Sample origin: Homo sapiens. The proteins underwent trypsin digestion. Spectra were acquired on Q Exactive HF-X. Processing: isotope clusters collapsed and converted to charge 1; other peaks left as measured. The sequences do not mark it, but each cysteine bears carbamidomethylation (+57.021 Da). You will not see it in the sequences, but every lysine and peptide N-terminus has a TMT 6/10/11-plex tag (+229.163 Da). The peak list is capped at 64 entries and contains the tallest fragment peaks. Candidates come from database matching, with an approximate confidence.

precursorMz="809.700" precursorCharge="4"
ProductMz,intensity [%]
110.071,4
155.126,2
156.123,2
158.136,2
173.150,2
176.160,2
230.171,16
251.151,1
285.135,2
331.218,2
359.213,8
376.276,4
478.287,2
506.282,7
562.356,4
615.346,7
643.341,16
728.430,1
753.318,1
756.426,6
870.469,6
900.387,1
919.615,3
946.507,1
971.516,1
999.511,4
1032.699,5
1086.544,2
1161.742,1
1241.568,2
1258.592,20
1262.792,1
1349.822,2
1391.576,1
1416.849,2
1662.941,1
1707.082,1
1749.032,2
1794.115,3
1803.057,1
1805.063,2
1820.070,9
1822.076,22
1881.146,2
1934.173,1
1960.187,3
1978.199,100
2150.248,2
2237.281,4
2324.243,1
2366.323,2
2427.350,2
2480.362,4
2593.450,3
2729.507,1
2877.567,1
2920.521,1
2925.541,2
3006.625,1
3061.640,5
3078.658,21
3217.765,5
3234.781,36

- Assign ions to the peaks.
  y1+	376.28
y2+	562.36
y3+	919.62
y4+	1032.70
y5+	1161.74
y6+	1262.79
y7+	1349.82
y8+	1707.08
y9+	1794.12
y10+	1881.15
y11+	1978.20
y13+	2150.25
y14+	2237.28
y15+	2366.32
y16+	2480.36
y17+	2593.45
y19+	2877.57
b1+	359.21
b2+	506.28
b3+	643.34
b4+	756.43
b5+	870.47
b6+	999.51
b7+	1086.54
b9+	1258.59
y11-H2O+	1960.19
b9-NH3+	1241.57
a1+	331.22
a2+	478.29
a3+	615.35
a4+	728.43
a6+	971.52
int(HL)	251.15
int(FH)	285.14
imm. H	110.07
cleaved tag	230.17

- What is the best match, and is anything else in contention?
  1. EFHLNESGDPSSKSTEIKWK: 99%